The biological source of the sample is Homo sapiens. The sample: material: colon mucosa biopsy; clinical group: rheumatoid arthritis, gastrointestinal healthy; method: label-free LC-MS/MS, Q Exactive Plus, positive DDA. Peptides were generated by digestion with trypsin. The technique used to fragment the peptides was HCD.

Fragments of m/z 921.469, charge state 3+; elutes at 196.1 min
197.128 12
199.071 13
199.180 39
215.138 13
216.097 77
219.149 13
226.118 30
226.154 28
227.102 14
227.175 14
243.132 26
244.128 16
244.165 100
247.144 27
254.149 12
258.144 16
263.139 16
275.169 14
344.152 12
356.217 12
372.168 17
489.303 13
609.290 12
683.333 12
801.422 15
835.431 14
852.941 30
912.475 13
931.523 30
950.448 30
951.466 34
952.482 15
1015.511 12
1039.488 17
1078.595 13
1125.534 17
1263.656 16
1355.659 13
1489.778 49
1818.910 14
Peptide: SQQGWLEIDKSPEGQFTQLMTLPK selected as M+1
Confidence: 90%
Close rivals: n/a
Modifications: none
Theoretical neutral mass: 2760.3793 Da
Matched intensity: 56%
Bond coverage: 8 of 23
Stretches of unproven order: S1-Q2, G4-D9, K10-S11, P12-E13, G14-Q15, T17-L22, P23-K24
Fragment matches:
- TL-H2O internal, 197.128
- b2-NH3, 199.071
- TL internal, 215.138
- b2, 216.097
- y2-H2O, 226.154
- PE internal, 227.102
- LE internal, 243.132
- DK internal, 244.128
- y2, 244.165
- b3, 344.152
- LEI internal, 356.217
- QGW internal, 372.168
- y15(2+), 852.941
- y8, 931.523
- b9-H2O, 1039.488
- y9, 1078.595
- y11, 1263.656
- y13, 1489.778